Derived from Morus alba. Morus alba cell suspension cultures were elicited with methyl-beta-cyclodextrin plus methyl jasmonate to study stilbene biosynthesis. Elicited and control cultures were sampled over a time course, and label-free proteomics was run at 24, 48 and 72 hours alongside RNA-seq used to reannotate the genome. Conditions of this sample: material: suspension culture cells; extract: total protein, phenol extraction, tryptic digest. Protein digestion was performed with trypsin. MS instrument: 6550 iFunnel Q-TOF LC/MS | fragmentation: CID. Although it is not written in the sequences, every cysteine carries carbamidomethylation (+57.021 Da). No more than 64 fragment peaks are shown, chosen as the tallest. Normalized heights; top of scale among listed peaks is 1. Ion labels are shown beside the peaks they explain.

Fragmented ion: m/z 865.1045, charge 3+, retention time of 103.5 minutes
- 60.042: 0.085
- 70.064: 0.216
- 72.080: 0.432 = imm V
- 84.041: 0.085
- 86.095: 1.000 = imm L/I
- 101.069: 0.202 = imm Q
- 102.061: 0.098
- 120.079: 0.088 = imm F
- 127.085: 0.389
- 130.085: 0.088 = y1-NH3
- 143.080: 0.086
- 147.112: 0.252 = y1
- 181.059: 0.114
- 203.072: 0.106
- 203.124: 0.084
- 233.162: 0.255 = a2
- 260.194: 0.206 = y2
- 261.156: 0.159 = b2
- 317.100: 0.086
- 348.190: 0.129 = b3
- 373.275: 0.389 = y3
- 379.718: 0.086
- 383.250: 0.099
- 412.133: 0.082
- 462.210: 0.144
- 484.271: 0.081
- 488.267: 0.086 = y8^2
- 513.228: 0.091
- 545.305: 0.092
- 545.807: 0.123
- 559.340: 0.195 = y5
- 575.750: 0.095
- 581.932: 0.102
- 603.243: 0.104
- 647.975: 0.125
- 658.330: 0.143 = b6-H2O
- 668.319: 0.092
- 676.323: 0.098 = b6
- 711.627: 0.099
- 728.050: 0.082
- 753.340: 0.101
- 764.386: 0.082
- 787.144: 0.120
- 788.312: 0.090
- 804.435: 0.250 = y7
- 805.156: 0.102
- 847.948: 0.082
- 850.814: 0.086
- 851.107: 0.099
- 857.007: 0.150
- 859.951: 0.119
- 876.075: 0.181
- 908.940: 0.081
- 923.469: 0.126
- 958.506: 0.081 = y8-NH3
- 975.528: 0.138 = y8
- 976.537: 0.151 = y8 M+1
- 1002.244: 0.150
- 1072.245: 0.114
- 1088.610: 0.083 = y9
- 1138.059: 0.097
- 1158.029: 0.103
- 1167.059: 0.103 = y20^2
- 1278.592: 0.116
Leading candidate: FISDNVEDQTEQVLK[Carbamyl]NMGEILK
Reliability: possible
Neutral mass: 2592.292 Da